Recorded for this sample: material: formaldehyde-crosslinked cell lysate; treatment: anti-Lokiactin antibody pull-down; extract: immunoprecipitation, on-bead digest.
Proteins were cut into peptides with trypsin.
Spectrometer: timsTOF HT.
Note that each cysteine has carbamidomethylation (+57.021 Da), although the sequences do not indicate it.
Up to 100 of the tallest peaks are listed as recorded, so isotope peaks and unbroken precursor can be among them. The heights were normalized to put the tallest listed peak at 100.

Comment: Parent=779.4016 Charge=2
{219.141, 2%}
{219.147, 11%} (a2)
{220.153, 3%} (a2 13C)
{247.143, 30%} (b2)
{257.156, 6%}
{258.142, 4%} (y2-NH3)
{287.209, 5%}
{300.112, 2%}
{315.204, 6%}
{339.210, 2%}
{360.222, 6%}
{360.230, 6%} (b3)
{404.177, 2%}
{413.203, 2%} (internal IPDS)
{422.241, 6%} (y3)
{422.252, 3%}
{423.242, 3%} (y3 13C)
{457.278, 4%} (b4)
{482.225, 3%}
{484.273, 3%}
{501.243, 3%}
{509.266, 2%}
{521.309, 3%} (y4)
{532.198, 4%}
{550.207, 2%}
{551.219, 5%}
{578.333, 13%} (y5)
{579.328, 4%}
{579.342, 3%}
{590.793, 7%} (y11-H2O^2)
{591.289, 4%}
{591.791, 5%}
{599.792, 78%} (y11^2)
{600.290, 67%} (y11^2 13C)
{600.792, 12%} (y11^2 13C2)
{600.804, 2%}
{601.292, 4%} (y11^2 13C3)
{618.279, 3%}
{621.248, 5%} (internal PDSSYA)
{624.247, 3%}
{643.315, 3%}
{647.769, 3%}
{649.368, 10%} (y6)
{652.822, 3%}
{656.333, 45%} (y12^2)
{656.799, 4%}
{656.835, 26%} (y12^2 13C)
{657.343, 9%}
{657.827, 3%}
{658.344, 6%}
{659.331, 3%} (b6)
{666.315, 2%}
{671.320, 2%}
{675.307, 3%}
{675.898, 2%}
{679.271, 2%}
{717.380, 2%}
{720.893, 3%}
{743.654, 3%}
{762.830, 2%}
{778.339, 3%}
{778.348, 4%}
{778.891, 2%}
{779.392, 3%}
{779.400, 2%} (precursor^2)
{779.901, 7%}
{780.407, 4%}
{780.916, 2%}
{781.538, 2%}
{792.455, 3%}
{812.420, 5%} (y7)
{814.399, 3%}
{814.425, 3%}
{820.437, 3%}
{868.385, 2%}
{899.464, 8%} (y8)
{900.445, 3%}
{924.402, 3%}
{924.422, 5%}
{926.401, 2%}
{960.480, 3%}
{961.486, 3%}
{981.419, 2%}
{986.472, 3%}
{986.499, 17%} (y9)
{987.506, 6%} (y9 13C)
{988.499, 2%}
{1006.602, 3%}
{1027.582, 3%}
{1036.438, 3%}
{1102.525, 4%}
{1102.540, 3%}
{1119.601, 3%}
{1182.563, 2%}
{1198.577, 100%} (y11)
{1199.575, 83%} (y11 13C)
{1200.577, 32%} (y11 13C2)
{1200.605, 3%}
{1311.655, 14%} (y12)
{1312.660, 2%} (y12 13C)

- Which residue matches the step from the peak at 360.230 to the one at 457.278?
  For a gap of 97.048, the match is proline (P), with residue mass 97.053.

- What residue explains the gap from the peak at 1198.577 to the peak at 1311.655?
  Peak-to-peak difference 113.078; matches leucine or isoleucine (L/I), residue mass 113.084.

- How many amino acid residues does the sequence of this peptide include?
  14 residues long.

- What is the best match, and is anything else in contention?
  FVIPDSSYAGVFQK
Probability: 0.99

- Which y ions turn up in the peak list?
  y3, y4, y5, y6, y7, y8, y9, y11 and y12.

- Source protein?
  Isocitrate dehydrogenase (NADP(+)) (NEF87_000071, A0ABY6HMJ4), residues 379 to 392.

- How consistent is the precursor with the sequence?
  The error is +0.7 ppm, given a calculated m/z of 779.4010.